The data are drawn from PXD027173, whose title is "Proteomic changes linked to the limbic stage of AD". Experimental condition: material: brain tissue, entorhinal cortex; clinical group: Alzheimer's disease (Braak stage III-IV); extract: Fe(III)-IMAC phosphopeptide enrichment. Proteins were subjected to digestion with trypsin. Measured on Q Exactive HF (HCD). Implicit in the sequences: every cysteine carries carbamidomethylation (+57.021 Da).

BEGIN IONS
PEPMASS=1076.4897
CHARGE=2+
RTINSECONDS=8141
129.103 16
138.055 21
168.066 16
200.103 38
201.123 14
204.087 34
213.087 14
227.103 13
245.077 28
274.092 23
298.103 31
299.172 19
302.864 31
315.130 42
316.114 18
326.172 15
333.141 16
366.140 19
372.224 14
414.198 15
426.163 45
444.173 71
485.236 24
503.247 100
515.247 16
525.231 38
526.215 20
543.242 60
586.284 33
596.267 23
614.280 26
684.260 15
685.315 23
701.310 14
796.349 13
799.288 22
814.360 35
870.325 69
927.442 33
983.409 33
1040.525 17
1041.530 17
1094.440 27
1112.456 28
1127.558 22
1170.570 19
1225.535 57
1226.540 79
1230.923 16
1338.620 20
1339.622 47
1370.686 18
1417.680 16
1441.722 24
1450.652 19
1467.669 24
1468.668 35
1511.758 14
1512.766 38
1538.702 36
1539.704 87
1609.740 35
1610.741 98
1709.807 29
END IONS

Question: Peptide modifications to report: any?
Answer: Yes, record phosphorylation on T15.

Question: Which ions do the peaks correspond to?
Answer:
  503.247 y5
  684.260 y6
  799.288 y7
  870.325 y8
  983.409 y9
  1112.456 y10
  1225.535 y11
  1338.620 y12
  1467.669 y13
  1538.702 y14
  1609.740 y15
  245.077 b2
  316.114 b3
  444.173 b4
  543.242 b5
  614.280 b6
  685.315 b7
  814.360 b8
  927.442 b9
  1040.525 b10
  129.103 y1-H2O
  485.236 y5-H2O
  586.284 y6-H3PO4
  701.310 y7-H3PO4
  1094.440 y10-H2O
  1127.558 y11-H3PO4
  1511.758 y15-H3PO4
  298.103 b3-H2O
  426.163 b4-H2O
  525.231 b5-H2O
  526.215 b5-NH3
  596.267 b6-H2O
  796.349 b8-H2O
  515.247 a5
  200.103 internal-AQ
  299.172 internal-AQV
  315.130 internal-DAQ
  414.198 internal-DAQV
  1041.530 b10 isotope
  1226.540 y11 isotope
  1468.668 y13 isotope

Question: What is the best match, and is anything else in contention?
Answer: EDAQVAAEILEIADT[Phospho]PSGDK
How sure: good
Runners-up: none

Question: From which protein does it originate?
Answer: Annexin A6 (ANXA6, P08133), residues 521 to 540.

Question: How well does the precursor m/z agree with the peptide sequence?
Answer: By calculation the m/z is 1076.4883, which means an error of +1.3 ppm.

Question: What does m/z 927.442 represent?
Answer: That peak, m/z 927.442, is b9: the first 9 residues (EDAQVAAEI), charge 1+.